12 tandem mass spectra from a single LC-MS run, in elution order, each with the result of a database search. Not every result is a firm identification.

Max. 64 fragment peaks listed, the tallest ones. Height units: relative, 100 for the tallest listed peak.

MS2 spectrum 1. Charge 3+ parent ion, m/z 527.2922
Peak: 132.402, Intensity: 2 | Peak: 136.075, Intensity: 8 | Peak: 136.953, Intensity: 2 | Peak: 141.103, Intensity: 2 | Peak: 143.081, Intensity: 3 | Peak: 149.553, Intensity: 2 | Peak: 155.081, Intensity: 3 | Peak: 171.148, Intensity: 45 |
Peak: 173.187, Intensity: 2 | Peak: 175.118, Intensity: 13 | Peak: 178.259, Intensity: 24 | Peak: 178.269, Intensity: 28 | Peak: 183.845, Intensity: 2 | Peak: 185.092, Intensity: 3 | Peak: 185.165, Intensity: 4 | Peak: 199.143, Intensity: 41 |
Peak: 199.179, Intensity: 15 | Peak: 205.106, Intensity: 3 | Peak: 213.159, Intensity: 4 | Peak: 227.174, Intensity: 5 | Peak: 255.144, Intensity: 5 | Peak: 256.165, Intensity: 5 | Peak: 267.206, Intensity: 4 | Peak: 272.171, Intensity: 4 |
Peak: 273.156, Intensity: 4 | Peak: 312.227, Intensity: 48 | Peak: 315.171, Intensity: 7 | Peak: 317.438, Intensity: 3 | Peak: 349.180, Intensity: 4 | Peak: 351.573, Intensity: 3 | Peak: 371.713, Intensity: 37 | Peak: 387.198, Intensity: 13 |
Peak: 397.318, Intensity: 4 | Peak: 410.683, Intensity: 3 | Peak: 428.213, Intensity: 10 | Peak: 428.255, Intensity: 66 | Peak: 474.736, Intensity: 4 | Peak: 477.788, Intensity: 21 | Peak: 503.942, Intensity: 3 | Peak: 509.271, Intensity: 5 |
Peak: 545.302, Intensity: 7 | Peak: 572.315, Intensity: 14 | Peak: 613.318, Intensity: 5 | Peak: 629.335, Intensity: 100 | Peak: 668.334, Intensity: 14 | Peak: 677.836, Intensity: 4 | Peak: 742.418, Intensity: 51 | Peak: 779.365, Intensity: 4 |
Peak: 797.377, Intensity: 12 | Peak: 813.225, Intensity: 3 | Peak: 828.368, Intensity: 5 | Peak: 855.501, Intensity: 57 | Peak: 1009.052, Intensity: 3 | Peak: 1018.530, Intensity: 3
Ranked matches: unassigned

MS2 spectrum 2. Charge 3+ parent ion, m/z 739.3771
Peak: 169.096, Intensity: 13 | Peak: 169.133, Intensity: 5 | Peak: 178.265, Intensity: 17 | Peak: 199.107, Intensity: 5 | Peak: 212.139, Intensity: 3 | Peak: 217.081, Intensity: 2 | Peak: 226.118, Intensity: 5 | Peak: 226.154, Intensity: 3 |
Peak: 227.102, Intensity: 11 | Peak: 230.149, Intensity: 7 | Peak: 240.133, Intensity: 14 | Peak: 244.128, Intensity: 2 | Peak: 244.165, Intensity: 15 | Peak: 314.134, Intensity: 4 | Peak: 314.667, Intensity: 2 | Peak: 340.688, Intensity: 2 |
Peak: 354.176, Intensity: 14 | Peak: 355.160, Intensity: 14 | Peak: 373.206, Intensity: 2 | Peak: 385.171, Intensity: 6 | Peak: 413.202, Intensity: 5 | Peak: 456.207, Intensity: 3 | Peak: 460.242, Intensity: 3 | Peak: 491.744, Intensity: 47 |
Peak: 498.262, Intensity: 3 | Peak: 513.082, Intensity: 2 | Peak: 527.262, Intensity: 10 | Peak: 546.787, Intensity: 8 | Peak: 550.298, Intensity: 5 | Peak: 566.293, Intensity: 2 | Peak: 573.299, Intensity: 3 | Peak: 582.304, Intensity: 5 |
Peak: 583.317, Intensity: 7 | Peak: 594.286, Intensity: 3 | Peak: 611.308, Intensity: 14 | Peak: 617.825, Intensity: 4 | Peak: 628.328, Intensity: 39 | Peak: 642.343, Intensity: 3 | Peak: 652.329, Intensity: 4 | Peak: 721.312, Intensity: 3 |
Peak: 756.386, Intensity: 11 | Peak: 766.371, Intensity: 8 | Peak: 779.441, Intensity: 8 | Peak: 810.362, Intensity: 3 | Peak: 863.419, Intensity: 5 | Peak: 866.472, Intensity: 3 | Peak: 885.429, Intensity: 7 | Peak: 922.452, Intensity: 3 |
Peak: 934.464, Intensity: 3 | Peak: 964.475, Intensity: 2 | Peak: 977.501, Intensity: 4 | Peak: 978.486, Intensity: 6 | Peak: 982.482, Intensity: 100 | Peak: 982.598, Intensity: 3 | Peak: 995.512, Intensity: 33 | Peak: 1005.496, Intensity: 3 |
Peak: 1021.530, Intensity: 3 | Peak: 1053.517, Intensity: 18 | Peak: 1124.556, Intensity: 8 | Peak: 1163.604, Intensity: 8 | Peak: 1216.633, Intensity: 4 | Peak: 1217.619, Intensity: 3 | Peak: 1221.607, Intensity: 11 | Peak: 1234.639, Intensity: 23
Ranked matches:
* TKPQQPVSEPAAPEQPASEPK (confidence 0.75)
Annotated peaks: y2 = 244.165, y3 = 373.206, y4 = 460.242, y6 = 628.328, y6^2 = 314.667, y7 = 756.386, y8 = 885.429, y9 = 982.482, y9^2 = 491.744, y10 = 1053.517, y10^2 = 527.262, y11 = 1124.556, y12 = 1221.607, y12^2 = 611.308, b2 = 230.149, b5 = 583.317, b6^2 = 340.688, b7 = 779.441, b8 = 866.472, b9 = 995.512, b9^2 = 498.262, b10^2 = 546.787, b11 = 1163.604, b11^2 = 582.304, b12 = 1234.639, b12^2 = 617.825, b18^2 = 922.452, y2-18 = 226.154, y9-18 = 964.475, b2-18 = 212.139, b5-17 = 566.293, b9-18 = 977.501, b9-17 = 978.486, b11-18^2 = 573.299, b12-18 = 1216.633, b12-17 = 1217.619, internal-PA = 169.096, internal-EP-28 = 199.107, internal-SE = 217.081, internal-PQ = 226.118, internal-EP = 227.102, internal-PAA = 240.133, internal-SEP = 314.134, internal-PQQ = 354.176, internal-PEQ = 355.160, internal-SEPA = 385.171, internal-PVSE = 413.202, internal-PQQPV = 550.298, internal-PAAPEQ = 594.286

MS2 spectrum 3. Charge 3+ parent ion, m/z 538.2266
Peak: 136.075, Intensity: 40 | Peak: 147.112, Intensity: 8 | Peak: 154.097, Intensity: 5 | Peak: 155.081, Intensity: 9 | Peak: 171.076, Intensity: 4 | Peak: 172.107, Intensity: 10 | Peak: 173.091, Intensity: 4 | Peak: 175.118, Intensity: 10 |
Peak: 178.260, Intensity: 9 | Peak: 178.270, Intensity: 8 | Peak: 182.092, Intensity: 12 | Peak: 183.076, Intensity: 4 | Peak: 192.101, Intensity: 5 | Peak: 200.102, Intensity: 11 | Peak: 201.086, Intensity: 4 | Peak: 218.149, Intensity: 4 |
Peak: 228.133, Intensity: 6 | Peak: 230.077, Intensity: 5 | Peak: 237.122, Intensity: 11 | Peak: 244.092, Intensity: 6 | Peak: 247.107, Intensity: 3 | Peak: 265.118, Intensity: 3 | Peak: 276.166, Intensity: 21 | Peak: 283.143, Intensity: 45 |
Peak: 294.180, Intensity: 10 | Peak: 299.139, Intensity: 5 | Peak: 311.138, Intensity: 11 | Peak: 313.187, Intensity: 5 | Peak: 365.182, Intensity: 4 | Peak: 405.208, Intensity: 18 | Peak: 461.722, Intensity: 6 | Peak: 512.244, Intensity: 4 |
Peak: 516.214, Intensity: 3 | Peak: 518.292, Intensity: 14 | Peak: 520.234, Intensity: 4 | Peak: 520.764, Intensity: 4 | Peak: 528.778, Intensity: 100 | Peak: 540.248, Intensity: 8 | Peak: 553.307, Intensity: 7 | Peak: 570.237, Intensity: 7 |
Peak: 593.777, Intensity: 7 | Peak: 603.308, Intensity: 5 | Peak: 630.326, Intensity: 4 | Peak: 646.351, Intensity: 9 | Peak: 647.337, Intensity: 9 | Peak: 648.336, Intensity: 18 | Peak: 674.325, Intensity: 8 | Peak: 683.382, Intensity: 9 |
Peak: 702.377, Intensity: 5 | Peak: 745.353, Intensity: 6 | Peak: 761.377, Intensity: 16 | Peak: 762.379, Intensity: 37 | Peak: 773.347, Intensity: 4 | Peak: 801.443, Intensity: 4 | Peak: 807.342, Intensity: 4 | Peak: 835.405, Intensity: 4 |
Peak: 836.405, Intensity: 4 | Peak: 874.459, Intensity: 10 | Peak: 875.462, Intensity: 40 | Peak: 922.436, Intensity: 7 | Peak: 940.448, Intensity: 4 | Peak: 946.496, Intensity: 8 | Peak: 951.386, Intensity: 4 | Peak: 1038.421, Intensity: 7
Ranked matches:
* FYYTSGSSS[+79.9663]PTHAK (confidence 0.55)
* FYYTSGSS[+79.9663]SPTHAK (confidence 0.20)
The peaks do not settle the modification site.
Annotated peaks under the best match: y1 = 147.112, y2 = 218.149, y5 = 553.307, y7 = 807.342, y9 = 951.386, y10 = 1038.421, y11^2 = 570.237, b2 = 311.138, y10-98 = 940.448, a2 = 283.143, imm(Y) = 136.075

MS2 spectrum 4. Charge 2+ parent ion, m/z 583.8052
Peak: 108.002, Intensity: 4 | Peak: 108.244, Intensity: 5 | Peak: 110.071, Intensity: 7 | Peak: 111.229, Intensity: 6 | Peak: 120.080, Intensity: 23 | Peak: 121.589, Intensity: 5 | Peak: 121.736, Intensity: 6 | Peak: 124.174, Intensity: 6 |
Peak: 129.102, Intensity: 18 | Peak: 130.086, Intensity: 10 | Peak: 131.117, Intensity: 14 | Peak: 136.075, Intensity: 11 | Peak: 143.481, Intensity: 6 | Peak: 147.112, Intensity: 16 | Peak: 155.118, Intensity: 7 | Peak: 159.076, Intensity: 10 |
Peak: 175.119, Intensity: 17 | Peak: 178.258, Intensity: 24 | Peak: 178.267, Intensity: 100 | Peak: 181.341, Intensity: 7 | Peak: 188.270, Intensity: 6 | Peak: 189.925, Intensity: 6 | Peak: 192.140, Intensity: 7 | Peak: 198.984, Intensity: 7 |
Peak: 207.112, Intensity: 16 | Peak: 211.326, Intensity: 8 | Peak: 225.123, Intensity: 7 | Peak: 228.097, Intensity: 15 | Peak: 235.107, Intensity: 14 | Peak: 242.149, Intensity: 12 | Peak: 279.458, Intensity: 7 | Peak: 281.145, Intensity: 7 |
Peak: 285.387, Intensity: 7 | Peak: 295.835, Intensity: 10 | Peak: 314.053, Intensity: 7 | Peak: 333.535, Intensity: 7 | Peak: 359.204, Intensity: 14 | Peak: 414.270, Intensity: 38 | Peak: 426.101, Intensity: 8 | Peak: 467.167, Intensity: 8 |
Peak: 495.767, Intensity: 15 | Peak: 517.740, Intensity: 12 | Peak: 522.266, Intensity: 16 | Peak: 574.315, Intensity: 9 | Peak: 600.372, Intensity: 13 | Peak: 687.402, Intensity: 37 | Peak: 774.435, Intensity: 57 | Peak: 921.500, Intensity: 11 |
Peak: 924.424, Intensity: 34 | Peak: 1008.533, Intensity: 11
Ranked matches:
* ASSFSSSVPAVK (confidence 0.99)
Modifications: none; Cleavages seen: 7 of 11; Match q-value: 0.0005; Cleavage: one end was not made by the enzyme; Residues whose order the peaks leave open: A1-S2, S7-V8, P9-V11
Annotated peaks: y1 = 147.112, y4 = 414.270, y6 = 600.372, y7 = 687.402, y8 = 774.435, y9 = 921.500, y10 = 1008.533, b2 = 159.076, y1-18 = 129.102, y1-17 = 130.086, y10-18^2 = 495.767, b3-18 = 228.097, imm(F) = 120.080

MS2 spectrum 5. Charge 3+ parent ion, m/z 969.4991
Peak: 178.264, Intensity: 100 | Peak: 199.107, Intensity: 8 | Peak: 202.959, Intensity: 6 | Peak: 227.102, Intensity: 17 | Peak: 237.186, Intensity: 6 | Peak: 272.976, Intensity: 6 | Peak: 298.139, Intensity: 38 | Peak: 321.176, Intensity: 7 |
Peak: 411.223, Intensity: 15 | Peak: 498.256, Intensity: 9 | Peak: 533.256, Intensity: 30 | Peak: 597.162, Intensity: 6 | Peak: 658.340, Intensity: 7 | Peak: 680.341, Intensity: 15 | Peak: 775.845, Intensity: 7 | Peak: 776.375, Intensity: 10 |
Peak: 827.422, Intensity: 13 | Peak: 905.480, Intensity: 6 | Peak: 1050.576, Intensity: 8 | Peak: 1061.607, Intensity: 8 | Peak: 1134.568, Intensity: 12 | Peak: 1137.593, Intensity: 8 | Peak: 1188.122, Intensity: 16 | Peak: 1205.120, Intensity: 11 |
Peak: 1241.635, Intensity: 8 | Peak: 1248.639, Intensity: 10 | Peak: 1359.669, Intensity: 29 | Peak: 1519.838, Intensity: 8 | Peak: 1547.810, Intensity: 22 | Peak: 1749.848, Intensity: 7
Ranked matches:
* [+27.9949]-TPALSPQRPLTTQQPQSGTLKDPDSSK (confidence 0.40)
Annotated peaks: y3 = 321.176, y5 = 533.256, y7 = 776.375, y11 = 1134.568, y13 = 1359.669, y13^2 = 680.341, y22^2 = 1205.120, y23^2 = 1248.639, b2 = 227.102, b3 = 298.139, b4 = 411.223, b5 = 498.256, b14 = 1547.810, a2 = 199.107

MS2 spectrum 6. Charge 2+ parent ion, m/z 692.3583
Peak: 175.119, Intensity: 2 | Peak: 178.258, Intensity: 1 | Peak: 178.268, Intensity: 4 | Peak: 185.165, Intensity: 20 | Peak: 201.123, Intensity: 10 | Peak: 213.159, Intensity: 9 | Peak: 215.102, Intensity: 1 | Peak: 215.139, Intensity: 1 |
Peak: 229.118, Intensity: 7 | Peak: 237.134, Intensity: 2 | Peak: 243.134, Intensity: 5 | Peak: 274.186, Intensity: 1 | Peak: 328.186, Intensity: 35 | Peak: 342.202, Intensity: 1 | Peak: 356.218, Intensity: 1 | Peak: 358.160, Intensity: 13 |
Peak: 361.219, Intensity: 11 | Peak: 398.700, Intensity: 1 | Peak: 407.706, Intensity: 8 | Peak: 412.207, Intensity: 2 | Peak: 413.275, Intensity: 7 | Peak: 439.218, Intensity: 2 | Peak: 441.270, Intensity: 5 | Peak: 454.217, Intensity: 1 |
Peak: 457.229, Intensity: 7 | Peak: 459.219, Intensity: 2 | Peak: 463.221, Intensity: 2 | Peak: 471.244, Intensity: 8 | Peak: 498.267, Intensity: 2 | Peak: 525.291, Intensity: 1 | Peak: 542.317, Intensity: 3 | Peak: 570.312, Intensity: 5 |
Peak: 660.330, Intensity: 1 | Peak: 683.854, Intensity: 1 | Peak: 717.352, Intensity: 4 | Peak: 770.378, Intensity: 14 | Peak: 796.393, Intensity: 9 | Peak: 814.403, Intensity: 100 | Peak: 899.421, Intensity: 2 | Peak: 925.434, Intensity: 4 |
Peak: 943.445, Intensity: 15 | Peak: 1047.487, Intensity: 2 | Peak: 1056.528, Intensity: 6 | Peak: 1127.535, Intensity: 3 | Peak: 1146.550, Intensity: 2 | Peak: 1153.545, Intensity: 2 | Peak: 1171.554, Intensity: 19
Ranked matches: not identified

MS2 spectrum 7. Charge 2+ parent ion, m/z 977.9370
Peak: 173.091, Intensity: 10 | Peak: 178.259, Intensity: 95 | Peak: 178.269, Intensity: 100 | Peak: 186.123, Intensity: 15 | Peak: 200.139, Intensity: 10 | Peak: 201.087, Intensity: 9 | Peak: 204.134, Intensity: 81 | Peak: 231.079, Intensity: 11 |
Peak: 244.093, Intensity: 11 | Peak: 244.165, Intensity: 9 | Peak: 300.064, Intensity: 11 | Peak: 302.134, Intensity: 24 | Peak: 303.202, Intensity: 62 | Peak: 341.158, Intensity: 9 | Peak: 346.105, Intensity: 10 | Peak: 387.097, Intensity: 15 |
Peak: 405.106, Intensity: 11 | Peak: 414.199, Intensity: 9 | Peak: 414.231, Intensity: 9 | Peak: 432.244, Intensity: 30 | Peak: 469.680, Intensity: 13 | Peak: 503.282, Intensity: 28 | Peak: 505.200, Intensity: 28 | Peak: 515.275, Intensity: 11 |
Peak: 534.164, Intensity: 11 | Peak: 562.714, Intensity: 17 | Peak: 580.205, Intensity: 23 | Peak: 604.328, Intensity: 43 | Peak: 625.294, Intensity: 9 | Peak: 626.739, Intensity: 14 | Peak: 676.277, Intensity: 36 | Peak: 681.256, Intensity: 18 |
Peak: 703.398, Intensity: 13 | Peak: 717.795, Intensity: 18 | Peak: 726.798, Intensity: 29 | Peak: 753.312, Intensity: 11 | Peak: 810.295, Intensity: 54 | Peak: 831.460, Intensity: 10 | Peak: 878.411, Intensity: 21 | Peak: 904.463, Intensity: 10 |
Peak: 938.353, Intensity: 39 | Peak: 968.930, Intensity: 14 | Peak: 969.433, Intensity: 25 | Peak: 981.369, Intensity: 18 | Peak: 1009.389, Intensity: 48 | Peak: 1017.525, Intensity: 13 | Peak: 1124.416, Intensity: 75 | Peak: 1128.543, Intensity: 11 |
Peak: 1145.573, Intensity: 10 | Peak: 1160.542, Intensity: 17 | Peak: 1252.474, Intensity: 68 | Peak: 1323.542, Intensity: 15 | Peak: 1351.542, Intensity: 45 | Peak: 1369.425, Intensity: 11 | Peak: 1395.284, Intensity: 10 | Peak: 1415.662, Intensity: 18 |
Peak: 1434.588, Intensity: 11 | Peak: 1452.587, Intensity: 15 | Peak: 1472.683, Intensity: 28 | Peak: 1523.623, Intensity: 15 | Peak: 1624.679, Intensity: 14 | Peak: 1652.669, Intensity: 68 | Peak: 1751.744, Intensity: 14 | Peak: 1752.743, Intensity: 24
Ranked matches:
* M[+15.9949]T[-18.0106]DSFTEQADQVTAEVGK (confidence 0.20)
* M[+15.9949]TD[-18.0106]SFTEQADQVTAEVGK (confidence 0.20)
* M[+15.9949]TDSFTE[-18.0106]QADQVTAEVGK (confidence 0.15)
* M[+15.9949]TDS[-18.0106]FTEQADQVTAEVGK (confidence 0.15)
The peaks do not settle the modification site.
Annotated peaks under the best match: y2 = 204.134, y3 = 303.202, y4 = 432.244, y5 = 503.282, y6 = 604.328, y7 = 703.398, y8 = 831.460, y10 = 1017.525, y11 = 1145.573, b2 = 231.079, b3 = 346.105, b5 = 580.205, b6 = 681.256, b7 = 810.295, b8 = 938.353, b9 = 1009.389, b10 = 1124.416, b11 = 1252.474, b12 = 1351.542, b13 = 1452.587, b14 = 1523.623, b15 = 1652.669, b16 = 1751.744, y2-18 = 186.123, y4-18 = 414.231, y11-17 = 1128.543, b13-18 = 1434.588, a12 = 1323.542, a15 = 1624.679, prec-18^2 = 968.930, internal-TA = 173.091, internal-AE = 201.087, internal-DQ = 244.093, internal-TAE = 302.134, internal-ADQV = 414.199, prec-18^2 M+1 = 969.433, b16 M+1 = 1752.743

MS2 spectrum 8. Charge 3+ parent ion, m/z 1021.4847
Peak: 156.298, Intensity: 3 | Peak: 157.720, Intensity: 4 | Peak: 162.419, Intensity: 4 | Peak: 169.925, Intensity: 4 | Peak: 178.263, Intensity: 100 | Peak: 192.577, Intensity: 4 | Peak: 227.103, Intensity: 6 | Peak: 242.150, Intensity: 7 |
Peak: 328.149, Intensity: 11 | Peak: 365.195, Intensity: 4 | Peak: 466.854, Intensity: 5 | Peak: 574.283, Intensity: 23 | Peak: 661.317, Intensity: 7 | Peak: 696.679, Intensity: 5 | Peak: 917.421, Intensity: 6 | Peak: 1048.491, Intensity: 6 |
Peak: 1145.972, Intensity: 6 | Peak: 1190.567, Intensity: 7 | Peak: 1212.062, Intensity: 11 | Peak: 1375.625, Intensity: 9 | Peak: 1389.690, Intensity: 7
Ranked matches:
* AGLAPETPETPAGASETAQATDLSLSPGGESK + a sodium ion in place of a proton (+21.982 Da) (site open) (confidence 0.40)
Annotated peaks: y6 = 574.283, y7 = 661.317, y14 = 1389.690, y22^2 = 1048.491, y25^2 = 1212.062, y28^2 = 1375.625, b3 = 242.150, internal-PET = 328.149

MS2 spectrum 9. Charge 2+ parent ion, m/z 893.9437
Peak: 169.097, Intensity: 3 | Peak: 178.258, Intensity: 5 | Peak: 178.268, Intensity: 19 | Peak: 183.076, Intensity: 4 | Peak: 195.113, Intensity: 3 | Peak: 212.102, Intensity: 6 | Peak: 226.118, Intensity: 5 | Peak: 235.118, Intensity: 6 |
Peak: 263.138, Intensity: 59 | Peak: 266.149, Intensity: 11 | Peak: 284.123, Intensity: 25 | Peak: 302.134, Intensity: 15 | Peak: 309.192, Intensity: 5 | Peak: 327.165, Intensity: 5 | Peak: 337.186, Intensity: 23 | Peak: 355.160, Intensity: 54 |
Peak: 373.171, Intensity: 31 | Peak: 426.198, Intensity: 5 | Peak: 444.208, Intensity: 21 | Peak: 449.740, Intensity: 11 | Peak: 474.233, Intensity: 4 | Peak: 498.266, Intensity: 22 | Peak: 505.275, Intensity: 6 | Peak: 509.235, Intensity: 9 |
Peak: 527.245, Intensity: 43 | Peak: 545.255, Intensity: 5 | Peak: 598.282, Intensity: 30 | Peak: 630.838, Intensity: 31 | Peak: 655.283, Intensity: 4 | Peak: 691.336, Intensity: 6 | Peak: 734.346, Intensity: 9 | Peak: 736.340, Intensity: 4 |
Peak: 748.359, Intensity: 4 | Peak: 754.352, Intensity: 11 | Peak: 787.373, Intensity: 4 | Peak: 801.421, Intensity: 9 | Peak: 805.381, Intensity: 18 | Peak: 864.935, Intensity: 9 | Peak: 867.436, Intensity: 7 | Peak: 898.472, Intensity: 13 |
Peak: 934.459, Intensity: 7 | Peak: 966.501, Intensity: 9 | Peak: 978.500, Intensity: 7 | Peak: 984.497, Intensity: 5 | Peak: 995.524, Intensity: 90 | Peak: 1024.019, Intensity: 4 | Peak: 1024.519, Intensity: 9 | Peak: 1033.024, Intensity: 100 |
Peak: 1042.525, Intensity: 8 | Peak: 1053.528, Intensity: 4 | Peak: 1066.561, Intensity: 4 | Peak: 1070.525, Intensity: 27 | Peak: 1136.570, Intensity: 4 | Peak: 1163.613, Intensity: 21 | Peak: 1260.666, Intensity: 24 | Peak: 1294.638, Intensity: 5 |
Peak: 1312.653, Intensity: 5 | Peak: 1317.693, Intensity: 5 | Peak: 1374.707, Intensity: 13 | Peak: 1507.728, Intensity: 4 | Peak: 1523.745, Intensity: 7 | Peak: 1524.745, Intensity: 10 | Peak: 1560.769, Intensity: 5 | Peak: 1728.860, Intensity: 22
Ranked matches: unassigned

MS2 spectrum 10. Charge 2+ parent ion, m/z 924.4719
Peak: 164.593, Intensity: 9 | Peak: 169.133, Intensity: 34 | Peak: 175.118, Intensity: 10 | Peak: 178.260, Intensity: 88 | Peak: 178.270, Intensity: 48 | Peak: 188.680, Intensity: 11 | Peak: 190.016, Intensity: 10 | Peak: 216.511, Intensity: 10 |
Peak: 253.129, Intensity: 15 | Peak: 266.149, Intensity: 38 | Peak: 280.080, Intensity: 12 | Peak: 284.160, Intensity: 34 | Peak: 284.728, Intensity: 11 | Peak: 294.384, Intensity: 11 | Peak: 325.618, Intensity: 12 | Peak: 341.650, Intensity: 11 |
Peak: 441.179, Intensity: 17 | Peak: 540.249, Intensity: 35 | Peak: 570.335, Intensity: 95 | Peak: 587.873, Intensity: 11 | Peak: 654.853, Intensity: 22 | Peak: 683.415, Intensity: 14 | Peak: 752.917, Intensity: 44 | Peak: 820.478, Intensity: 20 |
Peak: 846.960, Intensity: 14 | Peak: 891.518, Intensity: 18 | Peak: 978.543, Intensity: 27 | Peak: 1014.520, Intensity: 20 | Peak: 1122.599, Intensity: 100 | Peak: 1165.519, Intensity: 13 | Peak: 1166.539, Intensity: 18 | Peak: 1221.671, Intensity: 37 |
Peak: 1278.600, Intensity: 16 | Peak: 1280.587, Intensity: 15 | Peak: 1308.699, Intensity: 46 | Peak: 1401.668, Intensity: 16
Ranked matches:
* C[+39.9949]SLPVSVGSSAHLPQGLR (confidence 0.70)
Annotated peaks: y1 = 175.118, y5 = 570.335, y6 = 683.415, y7 = 820.478, y8 = 891.518, y9 = 978.543, y11 = 1122.599, y12 = 1221.671, y13 = 1308.699, y13^2 = 654.853, y15^2 = 752.917, b4 = 441.179, b5 = 540.249, b12 = 1165.519, b13 = 1278.600, internal-PVS-18 = 266.149, internal-PVS = 284.160

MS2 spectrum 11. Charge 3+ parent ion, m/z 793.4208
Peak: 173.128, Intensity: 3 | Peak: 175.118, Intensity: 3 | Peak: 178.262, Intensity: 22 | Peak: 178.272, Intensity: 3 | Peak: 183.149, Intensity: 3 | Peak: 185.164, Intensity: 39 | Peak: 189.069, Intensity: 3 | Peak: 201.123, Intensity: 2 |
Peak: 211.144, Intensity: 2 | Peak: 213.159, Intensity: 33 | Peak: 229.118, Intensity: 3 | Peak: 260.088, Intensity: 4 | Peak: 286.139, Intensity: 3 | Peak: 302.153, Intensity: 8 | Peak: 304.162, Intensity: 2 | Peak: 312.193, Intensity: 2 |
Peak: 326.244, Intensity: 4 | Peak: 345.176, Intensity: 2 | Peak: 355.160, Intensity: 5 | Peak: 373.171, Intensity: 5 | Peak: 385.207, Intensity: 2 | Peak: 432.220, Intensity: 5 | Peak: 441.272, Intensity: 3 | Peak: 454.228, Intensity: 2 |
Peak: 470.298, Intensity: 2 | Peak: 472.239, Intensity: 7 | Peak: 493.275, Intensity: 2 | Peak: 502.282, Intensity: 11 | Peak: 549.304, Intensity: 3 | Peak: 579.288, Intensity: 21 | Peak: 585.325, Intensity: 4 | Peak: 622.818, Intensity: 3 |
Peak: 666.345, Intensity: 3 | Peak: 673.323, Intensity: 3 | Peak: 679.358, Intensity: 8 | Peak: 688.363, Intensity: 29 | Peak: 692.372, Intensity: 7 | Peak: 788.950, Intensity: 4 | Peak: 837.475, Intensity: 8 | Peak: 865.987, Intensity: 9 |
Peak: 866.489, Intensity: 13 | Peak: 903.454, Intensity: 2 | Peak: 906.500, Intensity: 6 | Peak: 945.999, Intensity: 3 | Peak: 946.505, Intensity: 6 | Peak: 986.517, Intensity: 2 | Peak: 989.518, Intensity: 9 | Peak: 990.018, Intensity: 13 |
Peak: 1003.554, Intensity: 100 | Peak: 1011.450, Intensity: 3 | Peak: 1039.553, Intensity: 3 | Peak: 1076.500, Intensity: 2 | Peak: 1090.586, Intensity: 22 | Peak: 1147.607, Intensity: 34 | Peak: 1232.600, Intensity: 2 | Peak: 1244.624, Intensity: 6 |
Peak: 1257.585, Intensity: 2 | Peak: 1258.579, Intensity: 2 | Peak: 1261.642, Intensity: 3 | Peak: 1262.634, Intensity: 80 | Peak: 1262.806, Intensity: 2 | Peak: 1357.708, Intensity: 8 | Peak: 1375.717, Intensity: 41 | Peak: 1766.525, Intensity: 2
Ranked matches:
* MGLVSC[+57.0215]GPPPELPLAQVFGRPR (confidence 0.90)
Modifications: carbamidomethylation on C6; Cleavages seen: 8 of 21; Residues whose order the peaks leave open: M1-G2, P9-P21
Annotated peaks: y1 = 175.118, y14^2 = 788.950, y15^2 = 837.475, y16^2 = 865.987, y17^2 = 945.999, y18^2 = 989.518, b2 = 189.069, b3 = 302.153, y16^2 M+1 = 866.489, y17^2 M+1 = 946.505, y18^2 M+1 = 990.018

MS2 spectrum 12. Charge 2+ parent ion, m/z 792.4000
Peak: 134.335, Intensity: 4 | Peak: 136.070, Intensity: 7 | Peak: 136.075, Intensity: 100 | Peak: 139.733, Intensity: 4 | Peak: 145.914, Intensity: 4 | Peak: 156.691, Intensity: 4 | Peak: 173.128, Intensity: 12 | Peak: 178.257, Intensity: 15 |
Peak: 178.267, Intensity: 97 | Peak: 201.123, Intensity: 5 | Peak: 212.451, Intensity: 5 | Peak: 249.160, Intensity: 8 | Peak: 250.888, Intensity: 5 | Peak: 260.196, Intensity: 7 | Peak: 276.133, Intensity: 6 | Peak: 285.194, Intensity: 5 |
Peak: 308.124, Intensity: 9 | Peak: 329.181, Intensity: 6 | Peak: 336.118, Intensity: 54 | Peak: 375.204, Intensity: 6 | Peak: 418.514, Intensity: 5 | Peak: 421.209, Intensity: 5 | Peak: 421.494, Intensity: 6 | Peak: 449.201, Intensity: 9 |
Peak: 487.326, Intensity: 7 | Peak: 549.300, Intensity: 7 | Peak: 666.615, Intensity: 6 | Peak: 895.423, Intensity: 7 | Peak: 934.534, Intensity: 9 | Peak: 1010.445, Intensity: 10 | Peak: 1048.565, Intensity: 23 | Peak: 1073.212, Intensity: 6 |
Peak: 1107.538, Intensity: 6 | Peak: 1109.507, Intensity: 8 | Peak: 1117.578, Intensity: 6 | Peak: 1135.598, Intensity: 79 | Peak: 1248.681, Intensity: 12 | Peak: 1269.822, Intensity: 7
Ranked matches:
* DGYISN[+0.9840]GELFQVLK (confidence 0.85)
Modifications: deamidation on N6; Cleavages seen: 5 of 13; Residues whose order the peaks leave open: D1-Y3, N6-F10, Q11-V12, L13-K14
Annotated peaks: y2 = 260.196, y4 = 487.326, y9 = 1048.565, y10 = 1135.598, y11 = 1248.681, b3 = 336.118, b4 = 449.201, y10-18 = 1117.578, a3 = 308.124, a4 = 421.209, internal-IS-28 = 173.128, internal-IS = 201.123, internal-FQ = 276.133, internal-FQV = 375.204, imm(Y) = 136.075

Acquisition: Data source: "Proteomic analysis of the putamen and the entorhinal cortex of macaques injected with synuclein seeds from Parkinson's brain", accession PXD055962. Baboons were injected in the striatum with small or large alpha-synuclein proteopathic seeds purified from Parkinson's disease brains to study prion-like spreading in primates. Proteomics of the putamen (local) and entorhinal cortex (distant) was performed to assess temporal and spatial responses to seed injection. The sample: organism: Papio (baboon). The protease here was trypsin. Instrument: Orbitrap Fusion Lumos, HCD.